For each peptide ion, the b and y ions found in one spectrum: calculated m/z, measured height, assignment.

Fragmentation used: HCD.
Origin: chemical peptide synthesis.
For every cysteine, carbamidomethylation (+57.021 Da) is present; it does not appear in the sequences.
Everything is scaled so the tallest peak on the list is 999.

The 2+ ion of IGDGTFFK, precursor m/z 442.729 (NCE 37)
picco 147.113: 440 <y_1>
picco 171.113: 240 <b_2>
picco 294.181: 999 <y_2>
picco 441.250: 450 <y_3>
picco 542.297: 120 <y_4>
picco 599.319: 460 <y_5>
picco 714.346: 210 <y_6>
picco 771.367: 799 <y_7>

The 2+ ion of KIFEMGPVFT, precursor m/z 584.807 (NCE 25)
picco 120.066: 210 <y_1>
picco 242.186: 20 <b_2>
picco 267.134: 500 <y_2>
picco 389.255: 30 <b_3>
picco 402.210: 100 <b_7²⁺>
picco 451.744: 40 <b_8²⁺>
picco 463.255: 20 <y_4>
picco 518.297: 50 <b_4>
picco 520.277: 60 <y_5>
picco 525.278: 20 <b_9²⁺>
picco 649.338: 90 <b_5>
picco 651.317: 40 <y_6>
picco 706.359: 120 <b_6>
picco 780.360: 10 <y_7>
picco 803.412: 20 <b_7>
picco 902.480: 999 <b_8>
picco 927.428: 10 <y_8>
picco 1049.549: 220 <b_9>

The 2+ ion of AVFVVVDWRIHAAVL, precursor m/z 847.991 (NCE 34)
picco 171.113: 380 <b_2>
picco 231.170: 60 <y_2>
picco 318.181: 999 <b_3>
picco 417.250: 440 <b_4>
picco 516.318: 130 <b_5>
picco 593.343: 60 <b_10²⁺>
picco 661.872: 150 <b_11²⁺>
picco 697.391: 230 <b_12²⁺>
picco 732.909: 110 <b_13²⁺>
picco 965.568: 729 <y_8>
picco 1072.594: 100 <b_9>
picco 1080.595: 340 <y_9>
picco 1179.663: 529 <y_10>
picco 1185.678: 160 <b_10>
picco 1278.732: 519 <y_11>
picco 1377.800: 170 <y_12>
picco 1393.774: 60 <b_12>
picco 1524.869: 160 <y_13>

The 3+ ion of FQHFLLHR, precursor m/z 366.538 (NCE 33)
picco 156.593: 130 <y_2²⁺>
picco 175.119: 999 <y_1>
picco 207.100: 10 <b_3²⁺>
picco 213.135: 40 <y_3²⁺>
picco 269.677: 20 <y_4²⁺>
picco 276.134: 60 <b_2>
picco 312.178: 859 <y_2>
picco 343.211: 30 <y_5²⁺>
picco 411.740: 200 <y_6²⁺>
picco 413.193: 470 <b_3>
picco 425.262: 889 <y_3>
picco 538.346: 719 <y_4>
picco 560.262: 70 <b_4>
picco 673.346: 20 <b_5>
picco 685.414: 869 <y_5>
picco 822.473: 20 <y_6>

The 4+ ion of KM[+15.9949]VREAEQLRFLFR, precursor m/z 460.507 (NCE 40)
picco 175.119: 807 <y_1>
picco 322.187: 307 <y_2>
picco 369.724: 77 <y_5²⁺>
picco 426.266: 77 <y_6²⁺>
picco 435.271: 269 <y_3>
picco 488.941: 154 <y_11³⁺>
picco 490.295: 500 <y_7²⁺>
picco 521.963: 999 <y_12³⁺>
picco 554.817: 230 <y_8²⁺>
picco 570.975: 384 <y_13³⁺>
picco 582.340: 653 <y_4>
picco 590.335: 423 <y_9²⁺>
picco 654.857: 461 <y_10²⁺>
picco 702.874: 77 <b_11²⁺>